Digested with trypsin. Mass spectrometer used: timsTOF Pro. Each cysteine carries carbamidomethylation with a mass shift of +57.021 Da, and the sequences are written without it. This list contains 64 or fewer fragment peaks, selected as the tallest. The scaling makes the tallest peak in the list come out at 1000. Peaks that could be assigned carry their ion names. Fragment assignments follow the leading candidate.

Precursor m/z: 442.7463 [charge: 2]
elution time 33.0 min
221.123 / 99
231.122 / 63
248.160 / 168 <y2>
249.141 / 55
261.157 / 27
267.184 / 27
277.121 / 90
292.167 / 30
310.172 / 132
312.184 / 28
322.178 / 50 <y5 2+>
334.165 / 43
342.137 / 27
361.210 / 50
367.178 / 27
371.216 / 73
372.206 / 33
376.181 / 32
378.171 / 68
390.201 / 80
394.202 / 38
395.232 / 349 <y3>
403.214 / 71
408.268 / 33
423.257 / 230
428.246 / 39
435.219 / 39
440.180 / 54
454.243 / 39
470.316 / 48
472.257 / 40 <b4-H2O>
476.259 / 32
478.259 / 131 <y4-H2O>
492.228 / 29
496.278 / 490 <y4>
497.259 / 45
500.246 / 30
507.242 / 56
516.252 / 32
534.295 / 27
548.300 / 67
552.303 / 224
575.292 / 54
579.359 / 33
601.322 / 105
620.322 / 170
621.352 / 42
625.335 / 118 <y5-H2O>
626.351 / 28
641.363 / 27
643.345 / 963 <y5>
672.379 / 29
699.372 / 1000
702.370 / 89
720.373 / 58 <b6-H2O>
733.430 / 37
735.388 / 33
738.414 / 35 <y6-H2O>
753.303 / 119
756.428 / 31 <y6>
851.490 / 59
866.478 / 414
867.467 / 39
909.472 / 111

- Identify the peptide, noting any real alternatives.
  QIFTFTK, 99%

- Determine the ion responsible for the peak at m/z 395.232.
  At m/z 395.232: y3, corresponding to the last 3 residues (FTK), charge 1+.

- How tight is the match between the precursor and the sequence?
  The theoretical m/z is 442.7475, which gives an error of -2.6 ppm.